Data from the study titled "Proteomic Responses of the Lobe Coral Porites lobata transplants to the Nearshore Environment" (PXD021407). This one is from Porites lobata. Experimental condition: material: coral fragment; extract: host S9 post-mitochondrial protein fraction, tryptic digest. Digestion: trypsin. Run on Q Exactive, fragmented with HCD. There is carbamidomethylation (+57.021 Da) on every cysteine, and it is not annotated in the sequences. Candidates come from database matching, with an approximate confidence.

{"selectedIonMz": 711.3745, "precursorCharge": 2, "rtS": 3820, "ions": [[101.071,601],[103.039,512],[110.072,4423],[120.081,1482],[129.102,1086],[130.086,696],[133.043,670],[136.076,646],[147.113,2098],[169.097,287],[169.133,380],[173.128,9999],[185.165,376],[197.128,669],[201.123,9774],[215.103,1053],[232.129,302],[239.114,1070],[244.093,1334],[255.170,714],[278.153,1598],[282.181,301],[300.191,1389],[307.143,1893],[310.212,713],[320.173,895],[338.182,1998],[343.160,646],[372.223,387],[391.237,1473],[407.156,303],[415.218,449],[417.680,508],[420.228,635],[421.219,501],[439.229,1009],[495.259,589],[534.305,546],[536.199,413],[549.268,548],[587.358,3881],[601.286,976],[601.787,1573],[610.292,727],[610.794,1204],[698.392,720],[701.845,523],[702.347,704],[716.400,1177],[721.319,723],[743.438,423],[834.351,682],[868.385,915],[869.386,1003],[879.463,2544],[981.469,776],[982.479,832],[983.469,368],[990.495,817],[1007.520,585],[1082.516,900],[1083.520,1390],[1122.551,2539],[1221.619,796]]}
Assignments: y1 +K (147.113) | y2 +M (278.153) | y3 +I (391.237) | y5 +PV (587.358) | y6 +E (716.400) | y7 +Y (879.463) | y8 +Q (1007.520) | y9 +D (1122.551) | y10 +V (1221.619) | b2 +SL (201.123) | b3 +V (300.191) | b4 +D (415.218) | y1-H2O (129.102) | y1-NH3 (130.086) | y6-H2O (698.392) | y8-NH3 (990.495) | y8-H2O^2 (495.259) | b3-H2O (282.181) | a2 (173.128) | int PV-CO (169.133) | int PV (197.128) | int VD (215.103) | int DQ (244.093) | int PVI (310.212) | int VDQ (343.160) | int DQY (407.156) | int DQYE (536.199) | imm Q (101.071) | imm Y (136.076)
Assignment: SLVDQYEPVIMK
Probability correct: 99%
Calculated monoisotopic mass: 1420.7272 Da
Mass error: +5.1 ppm
Bonds covered: 9 of 11
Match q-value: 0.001
Source protein: Prosaposin (PLOB_00025378, A0ABN8MRT2)
Residues: 101-112
Species: Porites lobata
Likely interfering peptide: SLHTLFGDELCK, 2+, precursor 710.35. Ions: y2 (307.143) | b3 (338.182) | y3 (420.228) | b4 (439.229) | y4 (549.268) | y6 (721.319) | y7 (868.385) | y8 (981.469) | y9 (1082.516)